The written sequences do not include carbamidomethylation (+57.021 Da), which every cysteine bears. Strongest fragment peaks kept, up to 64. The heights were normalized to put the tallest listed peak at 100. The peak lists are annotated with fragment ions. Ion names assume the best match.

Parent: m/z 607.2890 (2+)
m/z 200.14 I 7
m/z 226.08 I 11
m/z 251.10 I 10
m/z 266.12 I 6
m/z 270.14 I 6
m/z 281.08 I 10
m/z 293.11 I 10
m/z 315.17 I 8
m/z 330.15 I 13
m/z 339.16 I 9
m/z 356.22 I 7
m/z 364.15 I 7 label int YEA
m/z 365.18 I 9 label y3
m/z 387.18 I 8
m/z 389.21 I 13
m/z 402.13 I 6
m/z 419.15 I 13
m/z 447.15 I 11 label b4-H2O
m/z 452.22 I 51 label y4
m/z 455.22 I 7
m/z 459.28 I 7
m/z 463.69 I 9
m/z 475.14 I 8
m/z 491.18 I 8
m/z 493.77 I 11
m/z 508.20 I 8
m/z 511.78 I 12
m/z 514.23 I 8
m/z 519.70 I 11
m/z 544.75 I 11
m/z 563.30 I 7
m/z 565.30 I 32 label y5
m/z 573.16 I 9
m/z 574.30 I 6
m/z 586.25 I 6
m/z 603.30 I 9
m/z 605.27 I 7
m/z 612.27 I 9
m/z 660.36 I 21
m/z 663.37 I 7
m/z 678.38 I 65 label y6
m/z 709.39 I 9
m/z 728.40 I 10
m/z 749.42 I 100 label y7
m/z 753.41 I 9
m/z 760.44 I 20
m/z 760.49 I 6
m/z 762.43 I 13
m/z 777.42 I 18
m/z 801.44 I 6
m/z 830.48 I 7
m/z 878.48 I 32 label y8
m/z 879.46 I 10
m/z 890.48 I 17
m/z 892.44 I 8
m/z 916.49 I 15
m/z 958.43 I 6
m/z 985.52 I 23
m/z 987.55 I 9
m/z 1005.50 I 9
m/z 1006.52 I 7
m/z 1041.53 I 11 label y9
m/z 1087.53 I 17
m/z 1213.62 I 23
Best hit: GDYEALISSMK [99%]
PTMs: none
Elemental formula: C52H84N12O19S
Precursor error: -5.1 ppm
Intensity explained: 36%
Backbone bonds with an ion: 7 of 10
Measured neutral mass: 1212.563 Da
Order not fixed by the main ion series: G1-D2, S9-K11

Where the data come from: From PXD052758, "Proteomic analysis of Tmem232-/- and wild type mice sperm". Species of origin: Mus musculus. Recorded for this sample: material: sperm from caudal epididymis; time: 8 weeks old; multiplexed genotypes: Tmem232 knockout and wild type. Proteins were subjected to digestion with trypsin. Spectrometer: timsTOF Pro. Fragment m/z values are singly charged equivalents where a charge could be assigned, and as recorded otherwise.